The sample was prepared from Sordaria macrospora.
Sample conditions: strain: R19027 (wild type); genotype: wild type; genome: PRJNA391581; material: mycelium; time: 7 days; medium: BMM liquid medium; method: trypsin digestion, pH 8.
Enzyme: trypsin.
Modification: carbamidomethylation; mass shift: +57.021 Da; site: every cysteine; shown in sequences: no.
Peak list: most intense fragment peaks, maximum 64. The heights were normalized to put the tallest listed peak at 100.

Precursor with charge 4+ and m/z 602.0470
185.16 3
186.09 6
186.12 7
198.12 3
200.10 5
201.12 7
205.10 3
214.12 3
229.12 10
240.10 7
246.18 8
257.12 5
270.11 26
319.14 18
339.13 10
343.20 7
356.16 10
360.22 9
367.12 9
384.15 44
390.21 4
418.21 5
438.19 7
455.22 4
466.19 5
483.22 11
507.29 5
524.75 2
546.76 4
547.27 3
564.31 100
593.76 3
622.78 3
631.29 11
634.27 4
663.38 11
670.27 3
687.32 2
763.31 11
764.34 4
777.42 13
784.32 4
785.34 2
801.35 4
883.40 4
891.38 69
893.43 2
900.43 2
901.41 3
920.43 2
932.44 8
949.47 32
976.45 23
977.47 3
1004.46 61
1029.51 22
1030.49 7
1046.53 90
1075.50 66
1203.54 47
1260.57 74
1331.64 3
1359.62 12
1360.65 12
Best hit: VEMHHEQLAQGVPGDNVGFNVK
Confidence: high
Formula: C104H161N31O33S; Theoretical neutral mass: 2404.1594 Da; Precursor error: -0.2 ppm; Explained intensity: 82%; Cleavages seen: 16 of 21; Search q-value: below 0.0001; Peptide ends: one end was not made by the enzyme
Labelled peaks:
| m/z | ion |
|---|---|
| 246.18 | y2 |
| 360.22 | y3 |
| 507.29 | y4 |
| 564.31 | y5 |
| 663.38 | y6 |
| 777.42 | y7 |
| 949.47 | y9 |
| 1046.53 | y10 |
| 229.12 | b2 |
| 634.27 | b5 |
| 763.31 | b6 |
| 891.38 | b7 |
| 1004.46 | b8 |
| 1075.50 | b9 |
| 1203.54 | b10 |
| 1260.57 | b11 |
| 1359.62 | b12 |
| 343.20 | y3-NH3 |
| 932.44 | y9-NH3 |
| 1029.51 | y10-NH3 |
| 593.76 | b10-NH3^2 |
| 201.12 | a2 |
| 1331.64 | a12 |
| 186.09 | internal-QG |
| 186.12 | internal-NV-CO |
| 200.10 | internal-AQ |
| 205.10 | internal-GF |
| 214.12 | internal-NV |
| 257.12 | internal-AQG |
| 270.11 | internal-PGD |
| 319.14 | internal-GFN |
| 384.15 | internal-PGDN |
| 418.21 | internal-NVGF |